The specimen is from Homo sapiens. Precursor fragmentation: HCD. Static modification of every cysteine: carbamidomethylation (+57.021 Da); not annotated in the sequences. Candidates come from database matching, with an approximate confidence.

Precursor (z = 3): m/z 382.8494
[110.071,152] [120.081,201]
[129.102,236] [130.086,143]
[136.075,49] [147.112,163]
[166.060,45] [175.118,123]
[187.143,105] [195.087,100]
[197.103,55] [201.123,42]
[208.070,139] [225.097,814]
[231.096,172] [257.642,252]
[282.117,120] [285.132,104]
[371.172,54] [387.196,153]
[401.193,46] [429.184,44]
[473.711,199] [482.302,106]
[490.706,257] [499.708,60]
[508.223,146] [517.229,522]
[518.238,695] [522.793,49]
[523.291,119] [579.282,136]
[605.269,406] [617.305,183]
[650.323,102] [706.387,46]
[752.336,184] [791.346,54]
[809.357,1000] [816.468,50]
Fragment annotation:
y2 +PD	231.096
y3 +R	387.196
y4 +M	518.238
y5 +S	605.269
y6 +F	752.336
y7 +G	809.357
y8 2+ +H	473.711
y9 2+ +S	517.229
b2 +IS	201.123
y7-H2O	791.346
y9-H2O 2+	508.223
internal HG	195.087
internal SH-CO	197.103
internal SH	225.097
internal SHG	282.117
internal SHGF	429.184
imm(H)	110.071
imm(F)	120.081
Sequence: ISHGFSMRPD (almost certain)
Molecular formula: C49H75N15O15S
Theoretical neutral mass: 1145.5288 Da
Explained intensity: 66%
Cleavages seen: 8 of 9
Protein: 2-amino-3-carboxymuconate-6-semialdehyde decarboxylase (ACMSD, Q8TDX5)
Observed mass: 1145.526 Da